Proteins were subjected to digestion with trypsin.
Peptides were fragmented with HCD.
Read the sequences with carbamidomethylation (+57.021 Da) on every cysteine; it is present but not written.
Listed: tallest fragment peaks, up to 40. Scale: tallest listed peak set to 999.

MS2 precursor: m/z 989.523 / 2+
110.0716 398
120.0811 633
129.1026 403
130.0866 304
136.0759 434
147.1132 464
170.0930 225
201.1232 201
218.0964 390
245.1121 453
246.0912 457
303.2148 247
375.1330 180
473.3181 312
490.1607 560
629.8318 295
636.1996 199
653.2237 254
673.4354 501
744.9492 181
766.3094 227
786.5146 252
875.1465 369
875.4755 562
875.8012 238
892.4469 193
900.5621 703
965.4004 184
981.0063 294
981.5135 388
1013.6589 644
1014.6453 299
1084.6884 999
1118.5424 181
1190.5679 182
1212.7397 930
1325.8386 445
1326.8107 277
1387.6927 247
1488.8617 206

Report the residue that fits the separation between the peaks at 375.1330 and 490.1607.
Gap: 115.0277 | Match: aspartate (D) | Residue mass: 115.0269

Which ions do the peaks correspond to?
147.1132 [y1], 303.2148 [y2], 473.3181 [y4], 673.4354 [y6], 786.5146 [y7], 900.5621 [y8], 1013.6589 [y9], 1084.6884 [y10], 1212.7397 [y11], 1325.8386 [y12], 744.9492 [y13^2+], 246.0912 [b2], 375.1330 [b3], 490.1607 [b4], 653.2237 [b5], 766.3094 [b6], 965.4004 [b8], 129.1026 [y1-H2O], 130.0866 [y1-NH3], 636.1996 [b5-NH3], 218.0964 [a2], 981.0063 [p-NH3^2+], 201.1232 [int(IS)], 136.0759 [immonium Y], 981.5135 [p-NH3^2+ isotope]

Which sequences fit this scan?
NMEDYLQALNISLAVRK (prob. 0.99)

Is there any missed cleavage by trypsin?
1, after R16.